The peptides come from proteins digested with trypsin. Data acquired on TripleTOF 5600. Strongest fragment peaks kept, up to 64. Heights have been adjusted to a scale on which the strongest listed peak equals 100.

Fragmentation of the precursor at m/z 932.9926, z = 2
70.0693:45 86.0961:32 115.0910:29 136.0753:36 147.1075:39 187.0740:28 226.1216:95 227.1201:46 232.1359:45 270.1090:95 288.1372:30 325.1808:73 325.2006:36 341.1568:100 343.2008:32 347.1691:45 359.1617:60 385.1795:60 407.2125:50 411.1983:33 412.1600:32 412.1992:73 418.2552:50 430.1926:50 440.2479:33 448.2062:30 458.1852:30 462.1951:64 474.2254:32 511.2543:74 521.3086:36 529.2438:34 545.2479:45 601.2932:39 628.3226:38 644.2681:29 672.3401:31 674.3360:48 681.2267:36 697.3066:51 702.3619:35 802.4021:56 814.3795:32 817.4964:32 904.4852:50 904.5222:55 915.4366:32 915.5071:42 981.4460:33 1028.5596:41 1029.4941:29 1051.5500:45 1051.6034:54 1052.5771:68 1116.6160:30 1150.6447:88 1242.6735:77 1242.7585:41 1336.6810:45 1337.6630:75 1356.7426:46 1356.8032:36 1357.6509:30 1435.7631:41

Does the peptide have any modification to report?
Nope.

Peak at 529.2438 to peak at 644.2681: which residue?
A gap of 115.0243 fits aspartate (D), residue mass 115.0269.

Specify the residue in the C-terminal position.
It is lysine (K).

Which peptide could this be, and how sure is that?
DATAAVDAVFSSIQASLAK, firm, 99%

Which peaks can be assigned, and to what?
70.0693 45 unknown
86.0961 32 imm. L/I
115.0910 29 unknown
136.0753 36 unknown
147.1075 39 y1+
187.0740 28 b2+
226.1216 95 unknown
227.1201 46 unknown
232.1359 45 unknown
270.1090 95 b3-H2O+
288.1372 30 unknown
325.1808 73 unknown
325.2006 36 unknown
341.1568 100 b4-H2O+
343.2008 32 internal TAAV
347.1691 45 unknown
359.1617 60 b4+
385.1795 60 unknown
407.2125 50 unknown
411.1983 33 unknown
412.1600 32 unknown
412.1992 73 unknown
418.2552 50 y4+
430.1926 50 b5+
440.2479 33 unknown
448.2062 30 unknown
458.1852 30 unknown
462.1951 64 unknown
474.2254 32 unknown
511.2543 74 b6-H2O+
521.3086 36 unknown
529.2438 34 b6+
545.2479 45 unknown
601.2932 39 unknown
628.3226 38 unknown
644.2681 29 b7+
672.3401 31 unknown
674.3360 48 unknown
681.2267 36 unknown
697.3066 51 b8-H2O+
702.3619 35 unknown
802.4021 56 unknown
814.3795 32 b9+
817.4964 32 y8+
904.4852 50 unknown
904.5222 55 y9+
915.4366 32 unknown
915.5071 42 unknown
981.4460 33 unknown
1028.5596 41 unknown
1029.4941 29 unknown
1051.5500 45 unknown
1051.6034 54 y10+
1052.5771 68 unknown
1116.6160 30 unknown
1150.6447 88 y11+
1242.6735 77 unknown
1242.7585 41 unknown
1336.6810 45 y13+
1337.6630 75 unknown
1356.7426 46 unknown
1356.8032 36 unknown
1357.6509 30 unknown
1435.7631 41 y14+

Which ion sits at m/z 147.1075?
Peak at m/z 147.1075, assigned y1+: the last residue (K), charge 1+.

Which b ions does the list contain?
b2, b4, b5, b6, b7 and b9.

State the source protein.
DNA-binding protein HU (Lreu_0765, A5VJK5, Limosilactobacillus reuteri), residues 21 to 39.